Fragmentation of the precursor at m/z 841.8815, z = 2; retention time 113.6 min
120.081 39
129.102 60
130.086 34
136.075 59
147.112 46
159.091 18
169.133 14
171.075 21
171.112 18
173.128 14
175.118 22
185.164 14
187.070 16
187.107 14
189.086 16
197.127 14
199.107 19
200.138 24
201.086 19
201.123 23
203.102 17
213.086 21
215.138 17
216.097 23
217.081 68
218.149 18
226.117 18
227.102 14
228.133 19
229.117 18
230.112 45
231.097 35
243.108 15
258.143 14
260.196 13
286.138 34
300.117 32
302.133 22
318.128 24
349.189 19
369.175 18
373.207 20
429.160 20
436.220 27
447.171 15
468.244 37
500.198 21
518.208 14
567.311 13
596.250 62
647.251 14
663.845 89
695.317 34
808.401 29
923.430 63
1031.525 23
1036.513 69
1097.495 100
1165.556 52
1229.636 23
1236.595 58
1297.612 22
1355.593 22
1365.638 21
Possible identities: {"TDTEAELDLVC(+57.02)SMAK": 0.99}
PTMs: carbamidomethylation on C11; Precursor error: -3.2 ppm; Share of listed intensity explained: 54%; Bonds covered: 13 of 14; Source protein: C-1-tetrahydrofolate synthase, cytoplasmic (MTHFD1, A0A671XDP8); Protein positions: 762-776; Observed mass: 1681.748 Da; Order not shown by the fragments: T1-D2
Annotated peaks:
129.10  y1-H2O
130.09  y1-NH3
147.11  y1
189.09  a2
200.14  y2-H2O
201.09  int EA
201.12  y2-NH3
203.10  int TE-CO
213.09  int TE-H2O
217.08  b2
218.15  y2
229.12  int LD
231.10  int TE
300.12  b3-H2O
302.13  int TEA
318.13  b3
349.19  y3
429.16  b4-H2O
436.22  y4
447.17  b4
500.20  b5-H2O
518.21  b5
596.25  y5
647.25  b6
695.32  y6
808.40  y7
923.43  y8
1036.51  y9
1165.56  y10
1236.60  y11
1365.64  y12

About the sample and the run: Sample species: Sparus aurata. Sample details: material: skin mucus; treatment: hypoxia. The proteins had been digested by trypsin. Data acquired on Q Exactive.